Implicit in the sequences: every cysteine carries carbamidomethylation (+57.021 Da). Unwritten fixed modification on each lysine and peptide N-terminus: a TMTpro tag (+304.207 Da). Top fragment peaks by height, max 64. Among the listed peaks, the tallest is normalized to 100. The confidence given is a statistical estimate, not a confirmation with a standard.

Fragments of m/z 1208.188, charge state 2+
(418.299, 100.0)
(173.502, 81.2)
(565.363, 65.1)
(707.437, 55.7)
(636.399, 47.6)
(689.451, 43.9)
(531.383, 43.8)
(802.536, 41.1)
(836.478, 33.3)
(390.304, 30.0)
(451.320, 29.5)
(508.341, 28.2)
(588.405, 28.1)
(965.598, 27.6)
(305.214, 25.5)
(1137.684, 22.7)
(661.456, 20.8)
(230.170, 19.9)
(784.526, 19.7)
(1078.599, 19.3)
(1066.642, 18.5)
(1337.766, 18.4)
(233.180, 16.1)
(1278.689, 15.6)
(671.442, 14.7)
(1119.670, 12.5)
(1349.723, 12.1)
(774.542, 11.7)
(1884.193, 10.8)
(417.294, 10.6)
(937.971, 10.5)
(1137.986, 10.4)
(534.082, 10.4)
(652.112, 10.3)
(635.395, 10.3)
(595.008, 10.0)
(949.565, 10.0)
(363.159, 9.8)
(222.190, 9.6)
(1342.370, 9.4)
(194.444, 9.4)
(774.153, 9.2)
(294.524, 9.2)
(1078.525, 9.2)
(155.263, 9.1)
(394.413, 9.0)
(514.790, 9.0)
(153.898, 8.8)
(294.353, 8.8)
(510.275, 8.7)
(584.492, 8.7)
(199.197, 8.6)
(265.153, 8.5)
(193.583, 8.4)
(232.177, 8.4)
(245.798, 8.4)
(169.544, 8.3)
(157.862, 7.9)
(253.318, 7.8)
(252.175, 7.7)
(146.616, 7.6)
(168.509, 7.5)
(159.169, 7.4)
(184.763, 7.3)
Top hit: LLGTIYTAAEEIEAAGGK (0.99)
Monoisotopic mass: 2414.3554 Da
Backbone bonds with an ion: 16 of 17
Protein's organism: Rattus norvegicus
Neutral mass: 2414.361 Da
Stretches of unproven order: A9-E10
Assigned peaks: y1 +K 451.320, y2 +G 508.341, y3 +G 565.363, y4 +A 636.399, y5 +A 707.437, y6 +E 836.478, y7 +I 949.565, y8 +E 1078.599, y10 +AE 1278.689, y11 +A 1349.723, b1 +L 418.299, b2 +L 531.383, b3 +G 588.405, b4 +T 689.451, b5 +I 802.536, b6 +Y 965.598, b7 +T 1066.642, b8 +A 1137.684, b10 +AE 1337.766, b4-H2O 671.442, b5-H2O 784.526, b8-H2O 1119.670, a1 390.304, a4 661.456, a5 774.542, intact tag 305.214

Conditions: Source organism: Rattus norvegicus. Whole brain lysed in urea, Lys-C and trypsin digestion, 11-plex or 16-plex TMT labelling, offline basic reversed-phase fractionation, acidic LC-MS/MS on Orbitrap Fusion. The protein sample was treated with trypsin for digestion. Mass spectrometer Orbitrap Fusion, fragmentation HCD.